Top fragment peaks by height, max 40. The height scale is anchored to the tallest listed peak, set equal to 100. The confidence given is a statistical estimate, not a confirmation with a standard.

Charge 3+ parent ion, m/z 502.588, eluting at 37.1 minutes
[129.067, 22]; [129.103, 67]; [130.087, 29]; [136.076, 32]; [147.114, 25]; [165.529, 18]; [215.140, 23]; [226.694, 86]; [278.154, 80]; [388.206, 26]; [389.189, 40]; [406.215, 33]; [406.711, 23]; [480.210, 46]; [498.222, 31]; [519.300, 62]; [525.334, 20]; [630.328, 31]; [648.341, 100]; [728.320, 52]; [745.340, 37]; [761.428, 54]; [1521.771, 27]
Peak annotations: 129.103 -> y1-H2O; 130.087 -> y1-NH3; 147.114 -> y1; 278.154 -> y2; 388.206 -> y3-H2O; 389.189 -> y3-NH3; 406.215 -> y3; 498.222 -> b4-NH3; 519.300 -> y4; 630.328 -> y5-H2O; 648.341 -> y5; 728.320 -> b6-NH3; 745.340 -> b6; 761.428 -> y6
Sequence: QEKETELELQMK - high, 99%
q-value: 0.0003
Source protein: WD repeat-containing protein 75 (WDR75, Q8IWA0)
Position in protein: 409-420
Taxon: Homo sapiens
Neutral mass: 1504.742 Da
Order taken from the database: Q1-E6

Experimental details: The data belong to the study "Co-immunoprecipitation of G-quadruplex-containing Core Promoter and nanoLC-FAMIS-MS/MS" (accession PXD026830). Organism(s): Homo sapiens. Experimental condition: strain: HEK293T; material: nuclear extract; extract: pull-down with biotinylated G4-containing core promoter DNA; treatment: vehicle (DMSO). The peptides come from proteins digested with trypsin. How were the spectra acquired? On Orbitrap Exploris 480, using HCD.